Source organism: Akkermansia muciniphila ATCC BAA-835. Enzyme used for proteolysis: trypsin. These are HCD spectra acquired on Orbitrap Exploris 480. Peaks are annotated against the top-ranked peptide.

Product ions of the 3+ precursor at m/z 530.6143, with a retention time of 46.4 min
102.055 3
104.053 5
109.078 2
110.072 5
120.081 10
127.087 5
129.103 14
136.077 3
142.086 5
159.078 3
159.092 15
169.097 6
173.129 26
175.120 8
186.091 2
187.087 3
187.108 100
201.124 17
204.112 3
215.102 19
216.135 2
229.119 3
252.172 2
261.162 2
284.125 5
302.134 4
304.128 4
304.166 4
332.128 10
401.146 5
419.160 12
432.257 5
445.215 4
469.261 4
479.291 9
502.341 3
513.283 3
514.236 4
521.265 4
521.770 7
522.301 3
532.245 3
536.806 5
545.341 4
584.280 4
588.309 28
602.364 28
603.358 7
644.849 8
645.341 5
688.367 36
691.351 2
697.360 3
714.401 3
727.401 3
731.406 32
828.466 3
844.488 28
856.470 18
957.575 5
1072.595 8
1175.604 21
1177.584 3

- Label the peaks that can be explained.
  175.120 -> y1+ +R, 304.166 -> y2+ +E, 432.257 -> y3+ +K, 545.341 -> y4+ +L, 602.364 -> y5+ +G, 731.406 -> y6+ +E, 844.488 -> y7+ +L, 957.575 -> y8+ +L, 479.291 -> y8++, 1072.595 -> y9+ +D, 536.806 -> y9++, 1175.604 -> y10+ +C, 588.309 -> y10++, 644.849 -> y11++ +L, 688.367 -> y12++ +S, 215.102 -> b2+ +DV, 302.134 -> b3+ +S, 284.125 -> b3-H2O+, 187.108 -> a2+, 173.129 -> internal SL-CO, 201.124 -> internal SL, 229.119 -> internal DL, 332.128 -> internal LCD, 419.160 -> internal SLCD, 445.215 -> internal LCDL, 102.055 -> immonium E

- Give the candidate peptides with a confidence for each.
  {"DVSLCDLLEGLKER": "high, 99%"}